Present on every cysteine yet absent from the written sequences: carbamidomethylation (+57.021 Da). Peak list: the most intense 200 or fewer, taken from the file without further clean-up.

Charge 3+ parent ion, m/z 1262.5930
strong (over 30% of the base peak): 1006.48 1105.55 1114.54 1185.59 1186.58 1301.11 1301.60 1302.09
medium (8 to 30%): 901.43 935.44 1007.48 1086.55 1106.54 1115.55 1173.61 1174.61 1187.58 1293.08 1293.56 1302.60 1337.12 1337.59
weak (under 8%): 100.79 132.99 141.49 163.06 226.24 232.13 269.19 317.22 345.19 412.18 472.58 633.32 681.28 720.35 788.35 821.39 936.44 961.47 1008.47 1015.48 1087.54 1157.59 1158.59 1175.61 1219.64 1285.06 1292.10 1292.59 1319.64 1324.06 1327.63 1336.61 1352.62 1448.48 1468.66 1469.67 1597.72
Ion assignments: 1185.59: b12+ | 1186.58: b12+ iso1 | 1006.48: y10+ | 1301.60: y25++ iso1 | 1114.54: b11+ | 1302.09: y25++ iso2 | 1301.11: y25++ | 1105.55: y11+ | 1115.55: b11+ iso1 | 1187.58: b12+ iso2 | 1007.48: y10+ iso1 | 1293.08: y25-NH3++ iso1 | 935.44: y9+ | 1302.60: y25++ iso3 | 1086.55: a11+ | 901.43: b9+ | 1087.54: a11+ iso1 | 1336.61: y26++ | 412.18: internal PGEQ | 1158.59: a12+ iso1 | 1292.59: y25-NH3++ | 788.35: b8+ | 720.35: y7+ | 936.44: y9+ iso1 | 1157.59: a12+ | 821.39: y8+ | 1015.48: b10+ | 345.19: b3+ | 317.22: y3+ | 1327.63: y26-H2O++ | 1292.10: y25-H2O++ | 633.32: y6+
Best hit: STRPGSSDINVAPGEQGPDQEETNTLVANTSNSN[Deamidated]GLK - 0.80 / STRPGSSDINVAPGEQGPDQEETNTLVANTSN[Deamidated]SNGLK - 0.10
The doubt is over which residue is modified.
Organism: Homo sapiens
Neutral mass: 3784.757 Da

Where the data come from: This one is from Homo sapiens. The sample: method: Q Exactive, LC-MS/MS. Proteolysis: trypsin. Fragmented by HCD.